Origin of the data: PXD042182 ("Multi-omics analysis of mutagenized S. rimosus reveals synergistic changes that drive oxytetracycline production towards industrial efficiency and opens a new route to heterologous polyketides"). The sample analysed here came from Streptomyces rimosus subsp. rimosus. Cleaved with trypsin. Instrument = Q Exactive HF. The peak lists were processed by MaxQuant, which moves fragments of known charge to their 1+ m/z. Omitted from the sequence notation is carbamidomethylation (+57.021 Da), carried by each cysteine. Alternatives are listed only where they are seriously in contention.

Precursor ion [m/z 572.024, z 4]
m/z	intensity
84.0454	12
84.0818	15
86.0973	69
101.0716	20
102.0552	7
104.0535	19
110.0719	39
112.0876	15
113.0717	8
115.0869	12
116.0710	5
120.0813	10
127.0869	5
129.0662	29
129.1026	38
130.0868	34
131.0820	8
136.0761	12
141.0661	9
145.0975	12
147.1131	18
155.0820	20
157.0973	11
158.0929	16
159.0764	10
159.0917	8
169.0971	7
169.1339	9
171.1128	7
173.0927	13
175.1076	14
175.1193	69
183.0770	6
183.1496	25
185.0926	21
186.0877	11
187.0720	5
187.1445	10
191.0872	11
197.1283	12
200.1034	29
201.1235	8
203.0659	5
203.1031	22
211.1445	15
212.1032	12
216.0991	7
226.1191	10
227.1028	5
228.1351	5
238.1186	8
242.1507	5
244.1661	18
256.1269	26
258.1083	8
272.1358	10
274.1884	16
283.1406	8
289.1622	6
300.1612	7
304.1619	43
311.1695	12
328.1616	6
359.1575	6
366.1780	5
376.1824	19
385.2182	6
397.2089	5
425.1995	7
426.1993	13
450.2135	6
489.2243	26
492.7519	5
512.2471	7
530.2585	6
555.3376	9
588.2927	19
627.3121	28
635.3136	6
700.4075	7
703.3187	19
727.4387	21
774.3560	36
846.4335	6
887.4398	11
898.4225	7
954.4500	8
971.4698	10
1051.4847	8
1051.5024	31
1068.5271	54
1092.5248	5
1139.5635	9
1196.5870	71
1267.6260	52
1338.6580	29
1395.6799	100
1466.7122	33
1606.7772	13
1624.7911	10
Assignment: TTAAGAGMGTAGAAGAPGMRPPEER
Match confidence: near certain
PTMs: none
Matched intensity: 55%
Backbone bonds with an ion: 15 of 24
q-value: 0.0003
Protein match: PRC-barrel domain protein (SRIMR7_11620, A0ABY3YY85)
Protein's organism: Streptomyces rimosus
Measured neutral mass: 2284.067 Da
Residues whose order the peaks leave open: A3-G7, G9-T10, G18-R20, P21-E23
What each peak is: 175.1193 (y(1)) | 304.1619 (y(2)) | 627.3121 (y(5)) | 971.4698 (y(8)) | 1068.5271 (y(9)) | 1139.5635 (y(10)) | 1196.5870 (y(11)) | 1267.6260 (y(12)) | 1338.6580 (y(13)) | 1395.6799 (y(14)) | 1466.7122 (y(15)) | 1624.7911 (y(17)) | 1092.5248 (y(24) 2+) | 203.1031 (b(2)) | 530.2585 (b(7)) | 158.0929 (y(1)-NH3) | 954.4500 (y(8)-NH3) | 1051.5024 (y(9)-NH3) | 1606.7772 (y(17)-H2O) | 898.4225 (y(19)-NH3 2+) | 185.0926 (b(2)-H2O) | 256.1269 (b(3)-H2O) | 512.2471 (b(7)-H2O) | 175.1076 (a(2)) | 101.0716 (internal-AG-CO) | 127.0869 (internal-PG-CO) | 129.0662 (internal-AG) | 131.0820 (internal-GT-CO) | 141.0661 (internal-GT-H2O) | 145.0975 (internal-TA-CO) | 155.0820 (internal-PG) | 159.0764 (internal-GT) | 169.0971 (internal-AP) | 173.0927 (internal-TA) | 186.0877 (internal-GAG) | 200.1034 (internal-AAG) | 226.1191 (internal-GAP) | 227.1028 (internal-PE) | 283.1406 (internal-GAPG) | 84.0454 (imm(E-H2O)) | 102.0552 (imm(E)) | 104.0535 (imm(M)) | 112.0876 (imm(R-NH3))